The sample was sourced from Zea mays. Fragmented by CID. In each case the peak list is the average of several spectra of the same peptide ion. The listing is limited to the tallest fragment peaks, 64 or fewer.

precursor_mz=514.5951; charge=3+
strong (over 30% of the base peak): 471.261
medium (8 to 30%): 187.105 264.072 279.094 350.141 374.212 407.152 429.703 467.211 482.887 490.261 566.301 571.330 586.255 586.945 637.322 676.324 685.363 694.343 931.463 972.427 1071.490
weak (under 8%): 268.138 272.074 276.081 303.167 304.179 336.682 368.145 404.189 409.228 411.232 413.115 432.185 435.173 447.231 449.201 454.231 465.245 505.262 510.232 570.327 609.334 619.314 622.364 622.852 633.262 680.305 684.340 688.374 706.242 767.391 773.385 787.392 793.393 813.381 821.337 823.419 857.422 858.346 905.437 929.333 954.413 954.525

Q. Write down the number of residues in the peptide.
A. Its length is 15 residues.

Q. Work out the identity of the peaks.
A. y3 +GAR (303.167), y4 +A (374.212), y5 +P (471.261), y6 +V (570.327), y7 +D (685.363), y9 +GY (905.437), b3 +EHT (368.145), b4 +V (467.211), b5 +V (566.301), b6 +A (637.322), b7 +G (694.343), b8 +Y (857.422), b9 +D (972.427), b10 +V (1071.490), b14++ (684.340), y5-NH3 (454.231), b3-H2O (350.141), b4-H2O (449.201), b6-H2O (619.314), b7-H2O (676.324), b9-H2O (954.413), a6 (609.334), int YD (279.094), int AGYD (407.152)

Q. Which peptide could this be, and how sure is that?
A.
#1 EHTVVAGYDVPAGAR, 99%

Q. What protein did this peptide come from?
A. Trimethyltridecatetraene synthase (CYP92C6, A0A1D6F9Y9), residues 395 to 409.

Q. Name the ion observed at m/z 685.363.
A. m/z 685.363: y7, the last 7 residues (DVPAGAR), charge 1+.

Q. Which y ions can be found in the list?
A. y3, y4, y5, y6, y7 and y9.